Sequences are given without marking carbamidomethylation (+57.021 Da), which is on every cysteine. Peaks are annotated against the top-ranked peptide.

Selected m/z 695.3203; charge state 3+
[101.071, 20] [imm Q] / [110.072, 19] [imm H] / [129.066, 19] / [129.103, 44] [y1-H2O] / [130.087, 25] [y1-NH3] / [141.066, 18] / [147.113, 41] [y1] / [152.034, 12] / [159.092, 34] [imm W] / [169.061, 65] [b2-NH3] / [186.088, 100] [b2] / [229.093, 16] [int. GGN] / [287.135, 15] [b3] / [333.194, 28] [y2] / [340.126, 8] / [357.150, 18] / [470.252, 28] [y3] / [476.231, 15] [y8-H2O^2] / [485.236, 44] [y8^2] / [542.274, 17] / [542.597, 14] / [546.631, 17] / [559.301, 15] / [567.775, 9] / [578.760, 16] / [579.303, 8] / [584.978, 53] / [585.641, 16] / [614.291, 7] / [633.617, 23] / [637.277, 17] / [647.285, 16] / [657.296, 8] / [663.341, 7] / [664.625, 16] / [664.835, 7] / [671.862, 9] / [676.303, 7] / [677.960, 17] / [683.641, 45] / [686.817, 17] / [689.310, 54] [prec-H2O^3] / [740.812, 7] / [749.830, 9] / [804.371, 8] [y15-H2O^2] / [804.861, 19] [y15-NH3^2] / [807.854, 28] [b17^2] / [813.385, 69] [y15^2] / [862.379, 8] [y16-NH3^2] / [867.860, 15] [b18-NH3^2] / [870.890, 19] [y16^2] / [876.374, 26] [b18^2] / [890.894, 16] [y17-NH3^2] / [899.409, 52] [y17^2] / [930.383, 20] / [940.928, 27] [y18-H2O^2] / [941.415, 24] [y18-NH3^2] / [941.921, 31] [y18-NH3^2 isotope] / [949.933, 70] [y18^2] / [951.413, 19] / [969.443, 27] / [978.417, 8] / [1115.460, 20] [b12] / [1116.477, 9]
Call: GQTGN[+0.9840]SSRGPGDGGNRDHWK (probable, 90%)
Theoretical neutral mass: 2082.9216 Da
Precursor error: +8.4 ppm
From protein: Eukaryotic translation initiation factor 4B (EIF4B, P23588)
Residues: 538-557
Neutral mass: 2082.939 Da
Order taken from the database: G1-Q2, S6-D12, G13-D17

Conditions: Material from Homo sapiens was analysed. Sample conditions: method: Q Exactive, LC-MS/MS. Enzymatic digestion was performed using trypsin. The data were collected using HCD fragmentation.